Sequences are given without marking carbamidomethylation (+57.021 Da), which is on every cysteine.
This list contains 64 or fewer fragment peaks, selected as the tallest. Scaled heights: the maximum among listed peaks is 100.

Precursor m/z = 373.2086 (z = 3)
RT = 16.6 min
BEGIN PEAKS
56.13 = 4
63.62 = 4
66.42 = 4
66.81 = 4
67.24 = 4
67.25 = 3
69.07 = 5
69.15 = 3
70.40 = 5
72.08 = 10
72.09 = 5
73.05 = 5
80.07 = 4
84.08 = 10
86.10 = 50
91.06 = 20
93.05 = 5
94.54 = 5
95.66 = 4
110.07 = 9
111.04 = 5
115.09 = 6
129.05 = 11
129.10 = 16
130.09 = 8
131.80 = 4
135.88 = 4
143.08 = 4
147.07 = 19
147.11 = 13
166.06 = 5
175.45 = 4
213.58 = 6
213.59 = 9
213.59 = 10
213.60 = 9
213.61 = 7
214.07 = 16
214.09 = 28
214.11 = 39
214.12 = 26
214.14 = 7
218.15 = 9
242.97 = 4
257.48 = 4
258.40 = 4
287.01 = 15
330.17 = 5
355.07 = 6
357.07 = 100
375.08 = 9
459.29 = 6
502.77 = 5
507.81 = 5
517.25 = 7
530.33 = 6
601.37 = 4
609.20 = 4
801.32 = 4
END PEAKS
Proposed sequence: IHEHAAAAVAK
ID confidence: 99%
Intensity explained: 30%; Source protein: RRM domain-containing protein (CNAG_02843, J9VQ69); Residues: 168-178; Taxon: Cryptococcus neoformans; Measured neutral mass: 1116.604 Da; Residues whose order the peaks leave open: H2-H4, A7-V9
Peak assignments: 86.10 imm L/I; 214.12 internal AAA; 129.10 y1-H2O; 147.11 y1; 84.08 imm K-NH3; 72.08 imm V; 110.07 imm H; 218.15 y2; 130.09 y1-NH3; 517.25 b4; 459.29 y5; 530.33 y6; 502.77 y10++; 330.17 b6++; 601.37 y7

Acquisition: Taxonomy: Cryptococcus neoformans VNI. Recorded for this sample: strain: clinical isolate 2807 (VNI); material: cytoplasmic protein extract of yeast cells; medium: minimal medium. Protease for the digest: trypsin. The instrument was Q Exactive HF.